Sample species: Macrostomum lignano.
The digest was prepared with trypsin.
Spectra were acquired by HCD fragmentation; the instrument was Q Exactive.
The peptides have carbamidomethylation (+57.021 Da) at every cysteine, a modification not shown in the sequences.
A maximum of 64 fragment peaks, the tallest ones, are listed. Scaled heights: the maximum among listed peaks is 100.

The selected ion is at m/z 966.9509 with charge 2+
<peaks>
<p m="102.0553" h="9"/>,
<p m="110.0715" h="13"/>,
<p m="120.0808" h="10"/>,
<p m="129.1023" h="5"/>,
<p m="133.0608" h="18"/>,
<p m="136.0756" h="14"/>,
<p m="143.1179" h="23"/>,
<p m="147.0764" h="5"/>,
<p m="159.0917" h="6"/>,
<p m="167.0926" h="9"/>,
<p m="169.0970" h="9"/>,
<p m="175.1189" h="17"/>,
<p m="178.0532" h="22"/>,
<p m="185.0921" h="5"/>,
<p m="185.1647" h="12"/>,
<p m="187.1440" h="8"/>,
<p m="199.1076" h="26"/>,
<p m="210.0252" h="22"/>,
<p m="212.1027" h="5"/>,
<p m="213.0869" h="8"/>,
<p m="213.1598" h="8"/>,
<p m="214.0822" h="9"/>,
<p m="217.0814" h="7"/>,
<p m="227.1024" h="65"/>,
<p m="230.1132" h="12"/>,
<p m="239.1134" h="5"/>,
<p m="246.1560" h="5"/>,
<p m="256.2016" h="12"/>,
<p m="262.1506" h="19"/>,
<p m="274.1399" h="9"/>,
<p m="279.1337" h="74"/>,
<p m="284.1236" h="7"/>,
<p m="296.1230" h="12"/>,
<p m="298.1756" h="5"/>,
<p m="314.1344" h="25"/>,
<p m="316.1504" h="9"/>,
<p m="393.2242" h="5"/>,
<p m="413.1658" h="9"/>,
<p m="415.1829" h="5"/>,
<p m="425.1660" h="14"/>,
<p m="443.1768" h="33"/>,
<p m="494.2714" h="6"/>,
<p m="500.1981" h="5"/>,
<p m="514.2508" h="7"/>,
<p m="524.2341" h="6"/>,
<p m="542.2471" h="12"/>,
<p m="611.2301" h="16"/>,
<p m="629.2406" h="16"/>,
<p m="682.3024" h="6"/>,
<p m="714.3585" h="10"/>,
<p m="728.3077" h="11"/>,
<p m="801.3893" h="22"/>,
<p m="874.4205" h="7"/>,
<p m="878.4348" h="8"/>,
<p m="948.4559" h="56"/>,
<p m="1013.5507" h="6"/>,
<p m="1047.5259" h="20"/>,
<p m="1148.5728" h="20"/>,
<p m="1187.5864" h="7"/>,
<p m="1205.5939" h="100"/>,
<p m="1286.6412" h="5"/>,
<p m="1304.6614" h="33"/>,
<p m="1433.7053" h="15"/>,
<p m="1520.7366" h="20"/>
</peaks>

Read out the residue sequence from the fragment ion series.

In neutral form, the 2+ precursor at m/z 966.9509 has a mass of 1931.887 Da.

y series, C-terminal end first, starting from the mass of water plus a proton (19.018):
y1 175.1189: +156.1011 = R
y2 246.1560: +71.0371 = A
y3 393.2242: +147.0682 = F
y4 494.2714: +101.0472 = T
y6 714.3585: +220.0871 = perhaps G + Y (order unknown)
y7 801.3893: +87.0308 = S
y8 948.4559: +147.0666 = F
y9 1047.5259: +99.0700 = V
y10 1148.5728: +101.0469 = T
y11 1205.5939: +57.0211 = G
y12 1304.6614: +99.0675 = V
y13 1433.7053: +129.0439 = E
y14 1520.7366: +87.0313 = S
Gap between the last y ion and the whole peptide (MH+): 412.16 = an unassigned stretch

b series, read from the N-terminus, starting from a proton (1.007):
b(n) 284.1236: +283.1163 = perhaps P + W (order unknown)
b(n) 413.1658: +129.0422 = E
b(n) 500.1981: +87.0323 = S
b(n) 629.2406: +129.0425 = E
b(n) 728.3077: +99.0671 = V

Partial sequence: <283.1163>ESEVGTVFS<220.0871>TFAR.

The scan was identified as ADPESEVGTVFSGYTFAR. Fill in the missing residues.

ADP accounts for the 283.1163 gap (calc. 283.117).
GY accounts for the 220.0871 gap (calc. 220.085).
Whole peptide: calculated 1931.890 Da, measured 1931.887.

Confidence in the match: secure, 99%
Peak identities: immonium E at 102.0553, immonium F at 120.0808, immonium Y at 136.0756, y_1 at 175.1189, internal DP-CO at 185.0921, internal PE-CO at 199.1076, internal DP at 213.0869, internal ES at 217.0814, internal PE at 227.1024, y_2 at 246.1560, b_3 at 284.1236, internal PES-H2O at 296.1230, internal PES at 314.1344, internal SEV at 316.1504, y_3 at 393.2242, b_4 at 413.1658, internal PESE at 443.1768, y_4 at 494.2714, b_5 at 500.1981, internal PESEV at 542.2471, b_6-H2O at 611.2301, b_6 at 629.2406, y_6 at 714.3585, b_7 at 728.3077, y_7 at 801.3893, y_8 at 948.4559, y_9 at 1047.5259, y_10 at 1148.5728, y_11-H2O at 1187.5864, y_11 at 1205.5939, y_12-H2O at 1286.6412, y_12 at 1304.6614, y_13 at 1433.7053, y_14 at 1520.7366